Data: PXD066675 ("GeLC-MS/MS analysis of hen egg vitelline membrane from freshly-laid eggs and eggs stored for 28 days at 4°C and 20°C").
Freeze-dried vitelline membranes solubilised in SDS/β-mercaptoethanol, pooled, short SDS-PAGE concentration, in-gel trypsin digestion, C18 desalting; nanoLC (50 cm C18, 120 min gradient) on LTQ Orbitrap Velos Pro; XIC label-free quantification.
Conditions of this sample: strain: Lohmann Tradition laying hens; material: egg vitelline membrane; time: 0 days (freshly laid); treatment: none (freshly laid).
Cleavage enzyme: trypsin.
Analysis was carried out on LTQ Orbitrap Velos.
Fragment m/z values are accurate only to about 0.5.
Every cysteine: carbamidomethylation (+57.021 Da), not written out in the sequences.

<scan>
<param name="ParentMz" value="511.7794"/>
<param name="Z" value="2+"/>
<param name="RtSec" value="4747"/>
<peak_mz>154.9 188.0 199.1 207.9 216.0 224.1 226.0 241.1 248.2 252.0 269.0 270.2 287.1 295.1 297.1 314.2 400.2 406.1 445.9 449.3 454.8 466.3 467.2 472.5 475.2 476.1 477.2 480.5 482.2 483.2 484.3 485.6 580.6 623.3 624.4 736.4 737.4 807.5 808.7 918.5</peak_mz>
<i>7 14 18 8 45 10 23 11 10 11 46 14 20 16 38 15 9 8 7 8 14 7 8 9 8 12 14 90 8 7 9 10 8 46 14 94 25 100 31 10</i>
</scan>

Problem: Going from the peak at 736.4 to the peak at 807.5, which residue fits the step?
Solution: The separation is 71.1, consistent with alanine (A) at residue mass 71.0.

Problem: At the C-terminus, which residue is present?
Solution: K, that is, lysine.

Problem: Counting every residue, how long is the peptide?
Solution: Its length is 9 residues.

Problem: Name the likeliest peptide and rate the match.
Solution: NTALDFLTK
ID confidence: almost certain, 99%
Other candidates: -

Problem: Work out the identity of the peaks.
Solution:
* 807.5 = y7
* 736.4 = y6
* 269.0 = b3-H2O
* 623.3 = y5
* 216.0 = b2
* 737.4 = y6 iso1
* 287.1 = b3
* 199.1 = b2-NH3
* 454.8 = y8^2+
* 624.4 = y5 iso1
* 188.0 = a2
* 248.2 = y2
* 400.2 = b4
* 445.9 = y8-H2O^2+